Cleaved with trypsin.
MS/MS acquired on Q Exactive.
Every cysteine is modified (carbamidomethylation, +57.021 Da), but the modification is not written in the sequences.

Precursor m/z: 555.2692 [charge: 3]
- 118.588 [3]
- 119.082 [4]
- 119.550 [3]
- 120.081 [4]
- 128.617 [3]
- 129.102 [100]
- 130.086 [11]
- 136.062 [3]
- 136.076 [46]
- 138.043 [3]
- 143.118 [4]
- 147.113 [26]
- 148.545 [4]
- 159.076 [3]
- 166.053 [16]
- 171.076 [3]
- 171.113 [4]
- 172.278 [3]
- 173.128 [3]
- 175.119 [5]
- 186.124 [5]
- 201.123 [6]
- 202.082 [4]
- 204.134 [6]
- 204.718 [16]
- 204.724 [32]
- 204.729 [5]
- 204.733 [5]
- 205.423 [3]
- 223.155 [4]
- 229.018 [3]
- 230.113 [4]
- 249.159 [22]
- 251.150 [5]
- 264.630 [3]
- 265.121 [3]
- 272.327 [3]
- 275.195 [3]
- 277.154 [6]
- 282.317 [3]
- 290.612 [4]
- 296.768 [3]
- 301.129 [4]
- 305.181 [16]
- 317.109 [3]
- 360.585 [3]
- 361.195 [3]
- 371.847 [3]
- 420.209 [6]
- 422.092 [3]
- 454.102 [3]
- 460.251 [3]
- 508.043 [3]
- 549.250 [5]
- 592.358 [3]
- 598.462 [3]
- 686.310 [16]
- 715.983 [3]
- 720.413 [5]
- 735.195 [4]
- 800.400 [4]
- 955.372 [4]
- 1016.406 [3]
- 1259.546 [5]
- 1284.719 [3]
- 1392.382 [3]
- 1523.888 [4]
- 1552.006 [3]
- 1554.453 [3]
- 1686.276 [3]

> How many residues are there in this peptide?
Residue count: 15.

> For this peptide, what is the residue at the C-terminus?
K (lysine).

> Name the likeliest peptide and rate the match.
KYLSNDGSLHEDTGK
Confidence: secure

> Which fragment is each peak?
y(1)-H2O+ 129.102; y(1)-NH3+ 130.086; imm Y 136.076; y(1)+ 147.113; y(2)-H2O+ 186.124; y(2)+ 204.134; y(3)+ 305.181; internal-SND 317.109; y(4)+ 420.209; y(5)+ 549.250; y(6)+ 686.310; y(12)+ 1259.546

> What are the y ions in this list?
y1, y2, y3, y4, y5, y6 and y12.

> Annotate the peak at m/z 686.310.
Peak m/z 686.310 -> y(6)+: the last 6 residues (HEDTGK), charge 1+.

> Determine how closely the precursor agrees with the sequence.
The theoretical value, m/z 555.2689, yields a relative error of +0.5 ppm.

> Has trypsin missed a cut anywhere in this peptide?
1; cleavage was missed after K1.